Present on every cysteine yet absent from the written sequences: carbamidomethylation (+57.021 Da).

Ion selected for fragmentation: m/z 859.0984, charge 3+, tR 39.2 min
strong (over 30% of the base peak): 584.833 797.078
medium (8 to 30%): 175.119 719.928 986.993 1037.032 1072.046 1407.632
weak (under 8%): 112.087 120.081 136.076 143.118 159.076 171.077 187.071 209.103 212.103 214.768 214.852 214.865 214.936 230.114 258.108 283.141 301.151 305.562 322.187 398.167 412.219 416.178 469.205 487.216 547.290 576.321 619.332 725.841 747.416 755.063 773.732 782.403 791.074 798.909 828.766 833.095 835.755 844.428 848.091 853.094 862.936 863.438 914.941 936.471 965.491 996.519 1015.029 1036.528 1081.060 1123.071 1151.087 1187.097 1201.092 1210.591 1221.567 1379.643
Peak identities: 112.087 (immonium R-NH3); 120.081 (immonium F); 159.076 (a2); 175.119 (y1); 187.071 (b2); 230.114 (a3); 258.108 (b3); 301.151 (int(AGTA)); 398.167 (b5-H2O); 416.178 (b5); 469.205 (b6-H2O); 487.216 (b6); 576.321 (y10-NH3++); 584.833 (y10++); 747.416 (y6); 797.078 (y21+++); 798.909 (y13-NH3++); 853.094 (p-H2O+++); 862.936 (y14-NH3++); 863.438 (y14-NH3++ M+1); 914.941 (b17++); 936.471 (y15-NH3++); 986.993 (y16-NH3++); 1036.528 (y17-NH3++); 1037.032 (y17-NH3++ M+1); 1072.046 (y18-NH3++); 1151.087 (y20-NH3++); 1201.092 (b22++); 1379.643 (a13); 1407.632 (b13)
Putative peptide: ADAGTAVTFQCREPPARPSLFQR
Chance of being right: 0.90
Modifications: only the fixed ones
Precursor mass error: -1.1 ppm
Bonds covered: 7 of 22
From protein: Cartilage intermediate layer protein 2 (Cilp2, D3Z7H8)
Position in protein: 1100-1122
Protein's organism: Mus musculus
Measured neutral mass: 2574.273 Da

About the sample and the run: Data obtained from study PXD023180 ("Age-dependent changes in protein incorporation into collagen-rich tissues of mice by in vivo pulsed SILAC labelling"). Sample organism: Mus musculus. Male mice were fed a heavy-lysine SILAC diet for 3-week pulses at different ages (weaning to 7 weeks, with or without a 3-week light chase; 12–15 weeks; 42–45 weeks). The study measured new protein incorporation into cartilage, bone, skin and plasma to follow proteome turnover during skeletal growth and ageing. Experimental condition: treatment: pulsed SILAC heavy lysine diet. Proteins were subjected to digestion with trypsin. Note that fragmentation was by HCD.